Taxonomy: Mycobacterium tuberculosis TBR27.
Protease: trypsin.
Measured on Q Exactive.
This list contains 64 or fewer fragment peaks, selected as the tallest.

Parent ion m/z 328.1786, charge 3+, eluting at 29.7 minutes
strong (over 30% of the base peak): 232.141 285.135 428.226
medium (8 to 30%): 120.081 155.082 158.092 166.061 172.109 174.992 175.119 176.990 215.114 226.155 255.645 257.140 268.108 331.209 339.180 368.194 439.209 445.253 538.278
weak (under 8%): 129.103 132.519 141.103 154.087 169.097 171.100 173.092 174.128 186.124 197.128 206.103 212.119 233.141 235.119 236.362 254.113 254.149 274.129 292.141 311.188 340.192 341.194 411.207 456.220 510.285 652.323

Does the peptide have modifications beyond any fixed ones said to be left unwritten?
No, there is none to report.

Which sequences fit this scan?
{"FHPGVNVGR": 0.99}

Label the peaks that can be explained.
120.081 -> immonium F | 155.082 -> int PG | 158.092 -> y1-NH3 | 175.119 -> y1 | 215.114 -> y2-NH3 | 232.141 -> y2 | 233.141 -> y2 isotope | 235.119 -> int HP | 254.149 -> int PGV | 257.140 -> a2 | 285.135 -> b2 | 292.141 -> int HPG | 331.209 -> y3 | 368.194 -> int PGVN | 428.226 -> y4-NH3 | 439.209 -> b4 | 445.253 -> y4 | 510.285 -> a5 | 538.278 -> b5 | 652.323 -> b6

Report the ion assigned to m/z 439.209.
Identity of m/z 439.209: b4 - the first 4 residues (FHPG), charge 1+.